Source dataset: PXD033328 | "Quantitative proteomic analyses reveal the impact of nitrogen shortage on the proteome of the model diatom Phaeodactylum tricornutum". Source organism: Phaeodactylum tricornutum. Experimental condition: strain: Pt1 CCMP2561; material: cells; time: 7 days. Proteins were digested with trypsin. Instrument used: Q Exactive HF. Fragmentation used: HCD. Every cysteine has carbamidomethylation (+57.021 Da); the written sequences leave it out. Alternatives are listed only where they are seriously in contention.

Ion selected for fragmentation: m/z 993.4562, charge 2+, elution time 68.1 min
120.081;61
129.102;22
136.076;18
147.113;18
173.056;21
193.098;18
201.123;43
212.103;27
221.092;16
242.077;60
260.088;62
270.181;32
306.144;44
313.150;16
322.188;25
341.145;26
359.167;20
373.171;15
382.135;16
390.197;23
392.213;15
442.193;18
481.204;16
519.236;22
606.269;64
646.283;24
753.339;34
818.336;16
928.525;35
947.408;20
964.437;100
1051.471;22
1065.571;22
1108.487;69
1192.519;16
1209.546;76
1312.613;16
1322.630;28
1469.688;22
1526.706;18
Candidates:
  DGSVTGFITGSPNFSENEK (prob. 99%)
Modifications: none | Explained intensity: 77% | Bonds covered: 14 of 18 | Protein's organism: Phaeodactylum tricornutum | Stretches of unproven order: D1-G2, V4-T5, P12-N13, N17-E18
Annotated peaks:
120.081 F immonium
129.102 y1-H2O
147.113 y1
173.056 b2
201.123 int VT
212.103 int PN
242.077 b3-H2O
260.088 b3
306.144 int TGF
341.145 b4-H2O
373.171 y3-NH3
390.197 y3
442.193 b5-H2O
519.236 y4
606.269 y5
646.283 b7-H2O
753.339 y6
947.408 y8-NH3
964.437 y8
1051.471 y9
1108.487 y10
1192.519 y11-NH3
1209.546 y11
1322.630 y12
1469.688 y13
1526.706 y14